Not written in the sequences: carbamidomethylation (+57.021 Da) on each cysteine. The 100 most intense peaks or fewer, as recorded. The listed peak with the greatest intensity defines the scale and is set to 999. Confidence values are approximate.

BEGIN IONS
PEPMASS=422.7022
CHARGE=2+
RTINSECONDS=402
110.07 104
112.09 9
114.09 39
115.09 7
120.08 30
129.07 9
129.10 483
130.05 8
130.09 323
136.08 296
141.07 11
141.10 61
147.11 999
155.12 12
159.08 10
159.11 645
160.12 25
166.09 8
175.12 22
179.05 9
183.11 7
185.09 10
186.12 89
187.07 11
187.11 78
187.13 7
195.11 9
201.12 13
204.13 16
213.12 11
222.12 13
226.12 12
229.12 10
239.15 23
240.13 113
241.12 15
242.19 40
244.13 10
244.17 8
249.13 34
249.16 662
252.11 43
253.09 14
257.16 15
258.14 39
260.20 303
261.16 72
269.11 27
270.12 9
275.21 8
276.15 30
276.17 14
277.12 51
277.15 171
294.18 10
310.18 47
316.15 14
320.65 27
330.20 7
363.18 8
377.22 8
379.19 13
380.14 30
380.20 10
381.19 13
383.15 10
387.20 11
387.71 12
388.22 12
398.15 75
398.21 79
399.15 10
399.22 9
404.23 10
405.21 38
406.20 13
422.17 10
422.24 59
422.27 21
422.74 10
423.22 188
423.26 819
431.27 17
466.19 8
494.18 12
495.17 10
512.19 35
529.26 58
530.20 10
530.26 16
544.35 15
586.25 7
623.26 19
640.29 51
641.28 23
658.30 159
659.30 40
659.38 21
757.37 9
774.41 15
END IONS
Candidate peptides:
1. SVEMHNK - 0.99
Chemical formula: C34H57N11O12S
Monoisotopic mass: 843.3909 Da
Error: -1.2 ppm
Intensity explained: 49%
Cleavages seen: 6 of 6
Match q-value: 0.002
Precursor neutral mass: 843.390 Da
Peak annotations:
147.11 y1
261.16 y2
398.21 y3
529.26 y4
658.30 y5
757.37 y6
379.19 y6 2+
187.11 b2
316.15 b3
129.10 y1-H2O
130.09 y1-NH3
244.13 y2-NH3
380.20 y3-H2O
381.19 y3-NH3
640.29 y5-H2O
641.28 y5-NH3
320.65 y5-H2O 2+
159.11 a2
201.12 int. VE-CO
229.12 int. VE
252.11 int. HN
269.11 int. MH
380.14 int. EMH-H2O
383.15 int. MHN
398.15 int. EMH
512.19 int. EMHN
110.07 imm H
160.12 a2 M+1
399.15 int. EMH M+1
399.22 y3 M+1
530.26 y4 M+1
659.30 y5 M+1

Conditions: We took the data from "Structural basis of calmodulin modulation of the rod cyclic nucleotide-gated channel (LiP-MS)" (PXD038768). Sample from Bos taurus. Rod outer segments in LiP buffer, calmodulin titration, 5 min proteinase K or water, boiled, deoxycholate, TCEP/iodoacetamide, trypsin/Lys-C, C18 cleanup; Easy-nLC 1200 C18 120 min gradient, Orbitrap Exploris 480, 41-window DIA; pooled DDA for library. Digestion was done with trypsin. The instrument was Orbitrap Exploris 480, and the fragmentation method was HCD.